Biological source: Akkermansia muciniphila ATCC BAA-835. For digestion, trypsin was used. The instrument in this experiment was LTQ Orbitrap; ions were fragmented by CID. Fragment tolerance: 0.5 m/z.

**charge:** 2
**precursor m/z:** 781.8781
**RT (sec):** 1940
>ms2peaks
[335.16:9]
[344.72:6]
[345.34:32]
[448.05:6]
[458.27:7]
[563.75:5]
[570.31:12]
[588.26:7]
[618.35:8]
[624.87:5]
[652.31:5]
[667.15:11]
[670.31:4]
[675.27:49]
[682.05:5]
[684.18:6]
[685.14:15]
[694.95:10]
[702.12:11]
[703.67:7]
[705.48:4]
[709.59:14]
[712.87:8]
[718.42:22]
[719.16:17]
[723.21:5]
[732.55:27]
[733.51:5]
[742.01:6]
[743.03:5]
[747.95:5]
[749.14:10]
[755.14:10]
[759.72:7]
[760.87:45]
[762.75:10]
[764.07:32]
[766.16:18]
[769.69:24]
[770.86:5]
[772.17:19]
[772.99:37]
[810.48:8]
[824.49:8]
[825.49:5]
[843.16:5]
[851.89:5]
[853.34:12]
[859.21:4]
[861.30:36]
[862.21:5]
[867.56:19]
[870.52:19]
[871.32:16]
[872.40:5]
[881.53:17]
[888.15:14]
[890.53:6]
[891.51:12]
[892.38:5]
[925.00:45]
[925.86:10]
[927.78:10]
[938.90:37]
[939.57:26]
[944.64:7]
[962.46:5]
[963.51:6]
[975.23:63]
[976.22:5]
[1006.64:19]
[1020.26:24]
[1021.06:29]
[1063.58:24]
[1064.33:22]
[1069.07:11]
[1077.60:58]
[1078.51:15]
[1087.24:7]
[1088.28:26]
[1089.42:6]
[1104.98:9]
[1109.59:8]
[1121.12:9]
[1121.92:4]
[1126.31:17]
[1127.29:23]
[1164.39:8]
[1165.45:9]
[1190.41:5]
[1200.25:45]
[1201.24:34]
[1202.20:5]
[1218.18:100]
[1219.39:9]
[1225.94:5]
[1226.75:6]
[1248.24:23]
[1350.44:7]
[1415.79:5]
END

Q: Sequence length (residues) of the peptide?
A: 14 residues long.

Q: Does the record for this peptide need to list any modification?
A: Yes, specifically carbamidomethylation on C5 and carbamidomethylation on C10.

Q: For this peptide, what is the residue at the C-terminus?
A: Lysine [K].

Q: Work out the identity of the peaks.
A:
ion	m/z
y4	458.27
b6	588.26
y5	618.35
y6 or y11^2+	675.27
b7-H2O	684.18
b7-NH3	685.14
b7	702.12
y12^2+	703.67
prec-H2O^2+	772.99
y7-H2O	843.16
y7	861.30
y7 13C	862.21
b8	888.15
y8	975.23
y8 13C	976.22
b10-H2O	1087.24
y9	1088.28
y9 13C	1089.42
a11	1190.41
b11-H2O	1200.25
b11-H2O 13C	1201.24
b11	1218.18
y10	1248.24

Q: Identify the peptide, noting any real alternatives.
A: VGGTC[Carbamidomethyl]LNWGC[Carbamidomethyl]IPTK
Certainty: 99%

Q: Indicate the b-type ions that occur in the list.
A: b6, b7, b8 and b11.

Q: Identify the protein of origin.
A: Dihydrolipoyl dehydrogenase (Amuc_1689, B2UM63), residues 36 to 49.